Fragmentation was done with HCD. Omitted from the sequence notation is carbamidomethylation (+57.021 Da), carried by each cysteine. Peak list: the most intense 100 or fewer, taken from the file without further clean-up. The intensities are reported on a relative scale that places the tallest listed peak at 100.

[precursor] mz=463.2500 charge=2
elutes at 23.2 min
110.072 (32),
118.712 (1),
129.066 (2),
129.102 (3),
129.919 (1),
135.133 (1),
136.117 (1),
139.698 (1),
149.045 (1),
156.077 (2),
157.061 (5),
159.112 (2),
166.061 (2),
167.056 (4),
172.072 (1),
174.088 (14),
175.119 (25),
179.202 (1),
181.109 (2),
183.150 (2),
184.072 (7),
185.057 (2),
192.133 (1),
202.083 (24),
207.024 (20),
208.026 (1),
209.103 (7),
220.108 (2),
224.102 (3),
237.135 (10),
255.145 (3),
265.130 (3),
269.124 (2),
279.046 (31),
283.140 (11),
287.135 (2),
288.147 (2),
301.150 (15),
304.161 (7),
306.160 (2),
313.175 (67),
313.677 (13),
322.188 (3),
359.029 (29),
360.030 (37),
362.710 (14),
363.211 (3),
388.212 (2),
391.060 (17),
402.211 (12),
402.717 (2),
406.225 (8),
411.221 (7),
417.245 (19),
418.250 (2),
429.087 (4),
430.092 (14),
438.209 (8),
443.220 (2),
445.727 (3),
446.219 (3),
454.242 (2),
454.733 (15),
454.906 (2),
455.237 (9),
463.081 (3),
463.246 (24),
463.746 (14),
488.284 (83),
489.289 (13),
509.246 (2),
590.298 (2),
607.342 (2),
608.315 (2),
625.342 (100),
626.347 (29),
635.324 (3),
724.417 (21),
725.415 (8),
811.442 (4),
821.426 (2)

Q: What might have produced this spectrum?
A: NSVHAIER, high, 90%

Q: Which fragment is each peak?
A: 175.119 -> y1 +R | 304.161 -> y2 +E | 417.245 -> y3 +I | 488.284 -> y4 +A | 625.342 -> y5 +H | 313.175 -> y5++ | 724.417 -> y6 +V | 362.710 -> y6++ | 811.442 -> y7 +S | 406.225 -> y7++ | 202.083 -> b2 +NS | 301.150 -> b3 +V | 438.209 -> b4 +H | 509.246 -> b5 +A | 287.135 -> y2-NH3 | 608.315 -> y5-NH3 | 184.072 -> b2-H2O | 185.057 -> b2-NH3 | 283.140 -> b3-H2O | 174.088 -> a2 | 454.242 -> precursor-H2O++ | 454.733 -> precursor-NH3++ | 463.246 -> precursor++ | 181.109 -> int HA-CO | 209.103 -> int HA | 237.135 -> int VH | 322.188 -> int HAI | 110.072 -> H immonium | 313.677 -> y5++ isotope | 363.211 -> y6++ isotope | 418.250 -> y3 isotope | 455.237 -> precursor-NH3++ isotope | 463.746 -> precursor++ isotope | 489.289 -> y4 isotope | 626.347 -> y5 isotope | 725.415 -> y6 isotope

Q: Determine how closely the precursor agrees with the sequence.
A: The m/z should be 463.2461 in theory, so the error is +8.3 ppm.

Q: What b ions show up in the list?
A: b2, b3, b4 and b5.

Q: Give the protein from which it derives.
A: SWI/SNF complex subunit SMARCC2 (SMARCC2, Q8TAQ2), residues 436 to 443.